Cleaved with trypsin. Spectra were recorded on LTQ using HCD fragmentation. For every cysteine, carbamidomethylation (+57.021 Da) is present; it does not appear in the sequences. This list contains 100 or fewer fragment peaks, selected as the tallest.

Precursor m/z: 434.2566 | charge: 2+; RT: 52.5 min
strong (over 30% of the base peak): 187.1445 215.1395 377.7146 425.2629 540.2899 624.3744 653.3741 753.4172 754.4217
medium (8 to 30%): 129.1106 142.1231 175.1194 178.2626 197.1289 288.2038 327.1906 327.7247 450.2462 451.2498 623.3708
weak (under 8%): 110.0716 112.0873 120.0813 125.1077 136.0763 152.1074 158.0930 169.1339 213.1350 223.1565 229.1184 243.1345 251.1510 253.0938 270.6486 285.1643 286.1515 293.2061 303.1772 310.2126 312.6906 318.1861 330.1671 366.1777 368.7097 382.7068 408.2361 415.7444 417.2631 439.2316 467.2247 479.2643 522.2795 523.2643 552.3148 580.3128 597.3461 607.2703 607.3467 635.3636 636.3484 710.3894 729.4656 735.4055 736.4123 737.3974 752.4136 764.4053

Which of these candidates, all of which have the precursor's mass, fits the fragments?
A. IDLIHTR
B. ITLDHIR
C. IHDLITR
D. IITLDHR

Option B. Matched ions (b and y): 4 for A, 11 for B, 6 for C and 5 for D.

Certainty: very high
Fragment matches: 110.0716 -> Imm-H; 112.0873 -> Imm-R-NH3; 158.0930 -> y1-NH3+; 175.1194 -> y1+; 187.1445 -> a2+; 197.1289 -> b2-H2O+; 215.1395 -> b2+; 223.1565 -> int HI-CO; 229.1184 -> int LD; 251.1510 -> int HI; 253.0938 -> int DH; 270.6486 -> y4++; 288.2038 -> y2+; 310.2126 -> b3-H2O+; 318.1861 -> y5-H2O++; 327.1906 -> y5++; 330.1671 -> int TLD; 366.1777 -> int LDH; 368.7097 -> y6-H2O++; 377.7146 -> y6++; 408.2361 -> y3-NH3+; 425.2629 -> y3+; 467.2247 -> int TLDH; 479.2643 -> int LDHI; 522.2795 -> y4-H2O+; 523.2643 -> y4-NH3+; 540.2899 -> y4+; 552.3148 -> a5+; 580.3128 -> b5+; 635.3636 -> y5-H2O+; 636.3484 -> y5-NH3+; 653.3741 -> y5+; 736.4123 -> y6-H2O+; 737.3974 -> y6-NH3+; 754.4217 -> y6+